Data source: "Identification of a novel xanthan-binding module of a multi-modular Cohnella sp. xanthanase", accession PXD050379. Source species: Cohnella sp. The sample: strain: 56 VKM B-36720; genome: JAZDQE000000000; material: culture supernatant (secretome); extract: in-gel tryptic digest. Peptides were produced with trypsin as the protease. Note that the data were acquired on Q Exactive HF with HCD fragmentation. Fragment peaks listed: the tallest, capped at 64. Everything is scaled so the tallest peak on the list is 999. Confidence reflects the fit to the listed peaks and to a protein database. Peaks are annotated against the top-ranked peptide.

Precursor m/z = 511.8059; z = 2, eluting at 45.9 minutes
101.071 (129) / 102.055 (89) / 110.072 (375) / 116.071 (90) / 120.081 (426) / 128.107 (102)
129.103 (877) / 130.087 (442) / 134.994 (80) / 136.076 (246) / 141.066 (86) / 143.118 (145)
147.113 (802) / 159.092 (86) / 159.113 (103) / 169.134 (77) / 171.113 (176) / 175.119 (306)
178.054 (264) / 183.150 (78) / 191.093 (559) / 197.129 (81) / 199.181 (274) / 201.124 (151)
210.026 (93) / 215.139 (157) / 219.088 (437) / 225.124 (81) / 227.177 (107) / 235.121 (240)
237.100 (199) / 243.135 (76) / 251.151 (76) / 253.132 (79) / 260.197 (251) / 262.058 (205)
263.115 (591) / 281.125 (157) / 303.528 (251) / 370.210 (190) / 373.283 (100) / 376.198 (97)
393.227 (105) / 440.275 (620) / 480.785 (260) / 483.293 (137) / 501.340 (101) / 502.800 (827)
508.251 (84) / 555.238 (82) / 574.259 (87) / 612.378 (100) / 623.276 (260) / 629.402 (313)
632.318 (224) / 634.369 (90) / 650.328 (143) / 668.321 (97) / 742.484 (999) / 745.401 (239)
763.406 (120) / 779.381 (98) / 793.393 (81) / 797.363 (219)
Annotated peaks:
y6	742.48
y1-H2O	129.10
precursor-H2O^2	502.80
y1	147.11
y7^2	440.28
b2-H2O	263.12
y1-NH3	130.09
Imm-H	110.07
y5	629.40
int LL-CO	199.18
y2	260.20
b6-H2O	745.40
b5-H2O	632.32
int IQQ	370.21
b2	281.13
b5	650.33
int IQQL	483.29
Imm-Q	101.07
b6	763.41
int LL	227.18
y4	501.34
y3	373.28
y5-NH3	612.38
b3-H2O	376.20
a1	116.07
a2	253.13
int HI	251.15
Candidates, best first:
1) [Acetyl]-THIQQLLK (90%)
Modified residues: acetylation on the N-terminus | Precursor mass error: +5.1 ppm | Backbone bonds with an ion: 7 of 7 | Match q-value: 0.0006